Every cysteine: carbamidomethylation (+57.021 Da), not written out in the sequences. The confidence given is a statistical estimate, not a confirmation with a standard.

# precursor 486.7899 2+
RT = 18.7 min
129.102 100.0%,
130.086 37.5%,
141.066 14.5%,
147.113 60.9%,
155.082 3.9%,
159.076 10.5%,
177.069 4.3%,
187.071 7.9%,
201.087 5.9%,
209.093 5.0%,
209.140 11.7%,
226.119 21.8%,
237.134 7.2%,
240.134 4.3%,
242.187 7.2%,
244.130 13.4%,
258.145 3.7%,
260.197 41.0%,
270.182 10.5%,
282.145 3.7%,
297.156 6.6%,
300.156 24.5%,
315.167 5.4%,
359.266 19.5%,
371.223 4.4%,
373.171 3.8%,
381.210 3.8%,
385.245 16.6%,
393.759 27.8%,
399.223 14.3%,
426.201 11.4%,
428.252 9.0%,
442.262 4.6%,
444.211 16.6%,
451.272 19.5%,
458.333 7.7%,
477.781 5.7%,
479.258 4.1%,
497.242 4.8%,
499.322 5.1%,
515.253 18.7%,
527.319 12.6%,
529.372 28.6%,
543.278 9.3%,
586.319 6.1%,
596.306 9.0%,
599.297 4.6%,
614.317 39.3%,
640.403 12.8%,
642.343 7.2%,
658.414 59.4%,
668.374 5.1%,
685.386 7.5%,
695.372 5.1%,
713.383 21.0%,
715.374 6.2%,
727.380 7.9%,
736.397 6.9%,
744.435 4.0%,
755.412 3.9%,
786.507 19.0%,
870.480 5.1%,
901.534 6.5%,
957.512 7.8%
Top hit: ADKEAVVLK - secure
Modified residues: none | Error: +0.1 ppm | Intensity explained: 82% | Bonds covered: 8 of 8 | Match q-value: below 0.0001 | Protein's organism: Mus musculus | Observed mass: 971.565 Da
Interpreted peaks:
147.11	y1
260.20	y2
359.27	y3
458.33	y4
529.37	y5
658.41	y6
786.51	y7
393.76	y7 2+
901.53	y8
451.27	y8 2+
187.07	b2
315.17	b3
444.21	b4
515.25	b5
614.32	b6
713.38	b7
129.10	y1-H2O
130.09	y1-NH3
242.19	y2-H2O
640.40	y6-H2O
385.25	y7-NH3 2+
442.26	y8-H2O 2+
297.16	b3-H2O
426.20	b4-H2O
497.24	b5-H2O
596.31	b6-H2O
695.37	b7-H2O
159.08	a2
586.32	a6
685.39	a7
477.78	precursor-H2O 2+
201.09	internal EA
240.13	internal KE-H2O
244.13	internal DK
258.15	internal KE
270.18	internal AVV
282.15	internal EAV-H2O
300.16	internal EAV
373.17	internal DKE
399.22	internal EAVV
428.25	internal KEAV

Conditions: The sample originates from Mus musculus. The sample: material: liver; extract: carbamyl-lysine peptide immunoenrichment. Cleavage enzyme: trypsin. The measurements used Orbitrap Fusion Lumos as the mass spectrometer and HCD for fragmentation.